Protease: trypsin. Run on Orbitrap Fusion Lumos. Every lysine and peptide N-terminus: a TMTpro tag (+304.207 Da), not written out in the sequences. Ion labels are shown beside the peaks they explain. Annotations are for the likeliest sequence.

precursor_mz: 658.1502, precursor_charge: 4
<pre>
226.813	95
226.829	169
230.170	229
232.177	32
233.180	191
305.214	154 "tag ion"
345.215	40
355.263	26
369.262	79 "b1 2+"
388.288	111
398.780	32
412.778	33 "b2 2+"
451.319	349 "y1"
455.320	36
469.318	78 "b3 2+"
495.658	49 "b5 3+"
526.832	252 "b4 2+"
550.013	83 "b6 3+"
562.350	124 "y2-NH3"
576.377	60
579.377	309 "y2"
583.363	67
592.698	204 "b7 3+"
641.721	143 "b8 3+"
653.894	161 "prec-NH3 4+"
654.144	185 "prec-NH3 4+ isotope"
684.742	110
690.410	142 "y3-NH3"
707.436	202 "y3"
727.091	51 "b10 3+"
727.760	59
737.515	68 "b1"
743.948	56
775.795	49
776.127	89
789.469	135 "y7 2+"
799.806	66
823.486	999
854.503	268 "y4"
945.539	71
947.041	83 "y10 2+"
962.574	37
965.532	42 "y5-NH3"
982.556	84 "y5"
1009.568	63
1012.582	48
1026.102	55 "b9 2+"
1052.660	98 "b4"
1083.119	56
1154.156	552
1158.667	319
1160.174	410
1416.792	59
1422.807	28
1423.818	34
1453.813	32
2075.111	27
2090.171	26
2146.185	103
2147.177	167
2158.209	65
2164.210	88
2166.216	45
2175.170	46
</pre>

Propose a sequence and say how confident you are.
- KSIDKYQFQQK: 99%

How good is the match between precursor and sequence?
From the calculated m/z, 658.1509, an error of -1.1 ppm follows.

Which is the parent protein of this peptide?
enoyl-CoA hydratase (Bd1836, Q6MM12), residues 372 to 382.